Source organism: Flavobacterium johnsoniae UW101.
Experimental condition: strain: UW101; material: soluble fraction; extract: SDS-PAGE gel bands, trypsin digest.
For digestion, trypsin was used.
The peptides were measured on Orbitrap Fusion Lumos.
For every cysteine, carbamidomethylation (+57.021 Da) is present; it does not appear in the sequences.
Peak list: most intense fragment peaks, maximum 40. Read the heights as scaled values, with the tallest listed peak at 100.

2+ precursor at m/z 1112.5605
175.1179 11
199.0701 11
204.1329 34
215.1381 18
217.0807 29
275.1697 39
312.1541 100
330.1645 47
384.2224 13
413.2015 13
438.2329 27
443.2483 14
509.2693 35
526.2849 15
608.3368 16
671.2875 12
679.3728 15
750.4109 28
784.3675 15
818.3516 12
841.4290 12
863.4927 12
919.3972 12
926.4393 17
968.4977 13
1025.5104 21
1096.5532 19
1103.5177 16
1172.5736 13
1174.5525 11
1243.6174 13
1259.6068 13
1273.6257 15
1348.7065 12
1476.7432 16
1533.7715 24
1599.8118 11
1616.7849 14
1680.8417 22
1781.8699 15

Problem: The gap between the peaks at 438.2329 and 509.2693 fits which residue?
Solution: The separation is 71.0364, consistent with alanine (A) at residue mass 71.0371.

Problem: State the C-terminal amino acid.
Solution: Lysine, i.e. K.

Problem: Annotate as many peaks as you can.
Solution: 312.15 [b3-H2O] | 330.16 [b3] | 275.17 [y3] | 509.27 [y5] | 204.13 [y2] | 217.08 [b2] | 750.41 [y8] | 438.23 [y4] | 1533.77 [y16] | 1680.84 [y17] | 215.14 [internal TL] | 608.34 [y6] | 1476.74 [y15] | 526.28 [b5-H2O] | 679.37 [y7] | 443.25 [b4] | 1616.78 [b16] | 863.49 [y9] | 199.07 [b2-H2O]

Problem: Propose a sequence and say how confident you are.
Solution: DTLLTFGGAFSNHIAAVAYAGK (0.90)

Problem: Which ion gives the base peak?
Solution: m/z 312.1541 corresponds to b3-H2O, i.e. the first 3 residues (DTL), charge 1+ after loss of water.

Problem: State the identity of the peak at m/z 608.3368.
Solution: The ion y6 gives the peak at m/z 608.3368; it corresponds to the last 6 residues (VAYAGK), charge 1+.

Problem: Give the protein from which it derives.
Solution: 1-aminocyclopropane-1-carboxylate deaminase-like protein (Fjoh_1912, A5FIM1), residues 52 to 73.